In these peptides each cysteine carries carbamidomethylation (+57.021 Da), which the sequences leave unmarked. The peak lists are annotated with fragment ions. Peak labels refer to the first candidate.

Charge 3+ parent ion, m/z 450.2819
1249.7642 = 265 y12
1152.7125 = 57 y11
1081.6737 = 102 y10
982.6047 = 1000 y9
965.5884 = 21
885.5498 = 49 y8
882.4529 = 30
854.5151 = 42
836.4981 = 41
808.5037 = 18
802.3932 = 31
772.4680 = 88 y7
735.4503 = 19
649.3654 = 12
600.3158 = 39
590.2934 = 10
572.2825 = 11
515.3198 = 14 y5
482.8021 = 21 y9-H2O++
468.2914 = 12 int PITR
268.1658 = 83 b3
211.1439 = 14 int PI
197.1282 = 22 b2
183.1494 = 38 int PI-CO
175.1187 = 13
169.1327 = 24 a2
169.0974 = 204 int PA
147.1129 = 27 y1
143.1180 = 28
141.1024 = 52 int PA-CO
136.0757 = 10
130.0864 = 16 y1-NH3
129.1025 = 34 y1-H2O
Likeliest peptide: VPAVPITRPLGTK
Assignment confidence: 0.99
Modified residues: none | Chemical formula: C62H109N17O16 | Calculated monoisotopic mass: 1347.8238 Da | Precursor mass error: +0.0 ppm | Bonds covered: 8 of 12 | Source protein: Aurora kinase (LOC113508823, A0A7E5X4Y6) | Residues: 36-48 | Protein's organism: Trichoplusia ni | Order taken from the database: T7-R8, P9-T12

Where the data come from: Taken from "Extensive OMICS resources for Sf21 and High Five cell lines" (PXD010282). Organisms in this study: Spodoptera frugiperda and Trichoplusia ni. Recorded for this sample: strain: High Five; material: cells; extract: tryptic peptides, high pH reversed-phase prefractionated; method: MaxQuant Andromeda peak list, HCD FTMS. Proteolysis: trypsin. The software merged each recognised isotope cluster into one peak at charge 1.